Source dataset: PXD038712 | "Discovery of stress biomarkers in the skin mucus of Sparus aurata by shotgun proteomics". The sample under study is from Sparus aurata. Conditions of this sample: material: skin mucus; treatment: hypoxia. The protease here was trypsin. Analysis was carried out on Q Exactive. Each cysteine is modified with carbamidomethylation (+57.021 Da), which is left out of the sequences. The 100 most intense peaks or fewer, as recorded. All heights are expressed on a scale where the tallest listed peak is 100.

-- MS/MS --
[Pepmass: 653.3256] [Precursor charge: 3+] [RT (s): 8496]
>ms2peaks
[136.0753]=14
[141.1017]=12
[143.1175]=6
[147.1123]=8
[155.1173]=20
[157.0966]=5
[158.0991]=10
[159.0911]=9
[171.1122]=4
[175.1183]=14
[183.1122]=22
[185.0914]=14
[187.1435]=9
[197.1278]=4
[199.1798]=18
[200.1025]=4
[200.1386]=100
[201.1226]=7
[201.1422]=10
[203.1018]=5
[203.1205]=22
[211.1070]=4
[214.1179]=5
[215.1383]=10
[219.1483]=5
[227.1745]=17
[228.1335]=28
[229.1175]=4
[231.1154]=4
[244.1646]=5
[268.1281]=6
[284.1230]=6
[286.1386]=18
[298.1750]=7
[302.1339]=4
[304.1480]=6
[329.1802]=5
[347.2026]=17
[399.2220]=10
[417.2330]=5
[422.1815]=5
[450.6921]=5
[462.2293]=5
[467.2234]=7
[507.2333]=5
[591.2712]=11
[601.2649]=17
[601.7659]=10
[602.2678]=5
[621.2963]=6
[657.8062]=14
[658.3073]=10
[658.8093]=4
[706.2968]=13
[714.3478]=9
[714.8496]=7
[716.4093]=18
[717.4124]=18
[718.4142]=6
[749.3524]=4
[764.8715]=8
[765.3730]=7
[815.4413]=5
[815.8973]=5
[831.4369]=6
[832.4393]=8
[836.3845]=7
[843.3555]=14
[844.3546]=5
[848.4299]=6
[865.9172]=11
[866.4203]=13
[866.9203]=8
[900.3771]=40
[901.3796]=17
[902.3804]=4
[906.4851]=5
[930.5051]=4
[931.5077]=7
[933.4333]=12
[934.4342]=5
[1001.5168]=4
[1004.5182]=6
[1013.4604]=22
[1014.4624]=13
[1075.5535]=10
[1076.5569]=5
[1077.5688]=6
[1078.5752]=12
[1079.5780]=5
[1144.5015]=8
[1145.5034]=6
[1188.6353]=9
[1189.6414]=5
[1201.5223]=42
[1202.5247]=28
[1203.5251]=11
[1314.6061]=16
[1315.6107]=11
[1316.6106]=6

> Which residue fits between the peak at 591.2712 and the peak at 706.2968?
That is a gap of 115.0256, so it matches aspartate (D) (residue mass 115.0269).

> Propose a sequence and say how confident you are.
NITTTLLGMLGHDEDATR, 99%

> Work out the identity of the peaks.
{"200.1386": "a2", "1201.5223": "y11", "900.3771": "y8", "1202.5247": "y11 iso1", "228.1335": "b2", "1013.4604": "y9", "286.1386": "int TTT-H2O", "901.3796": "y8 iso1", "601.2649": "y11++", "347.2026": "y3", "1314.6061": "y12", "843.3555": "y7", "657.8062": "y12++", "185.0914": "int TT-H2O", "175.1183": "y1", "866.4203": "y16++ iso1", "706.2968": "y6", "1014.4624": "y9 iso1", "591.2712": "y5", "865.9172": "y16++", "1203.5251": "y11 iso2", "1315.6107": "y12 iso1", "601.7659": "y11++ iso1", "658.3073": "y12++ iso1", "201.1422": "a2 iso1", "215.1383": "int IT", "187.1435": "int IT-CO", "714.3478": "y13++", "1144.5015": "y10", "764.8715": "y14++", "866.9203": "y16++ iso2", "714.8496": "y13++ iso1", "765.3730": "y14++ iso1", "304.1480": "int TTT", "143.1175": "int LG-CO", "1145.5034": "y10 iso1", "1316.6106": "y12 iso2", "417.2330": "int ITTT", "203.1018": "int TT", "450.6921": "y8++", "507.2333": "y9++", "462.2293": "y4", "329.1802": "b3", "844.3546": "y7 iso1", "422.1815": "y7++", "602.2678": "y11++ iso2", "211.1070": "b2-NH3", "171.1122": "int LG", "197.1278": "int IT-H2O", "902.3804": "y8 iso2", "658.8093": "y12++ iso2"}
Looks chimeric with: ILFVDPTLMVR, 2+, precursor 652.38. Ions: b2 227.1745, y6 716.4093, y7 831.4369, y8 930.5051, y9 1077.5688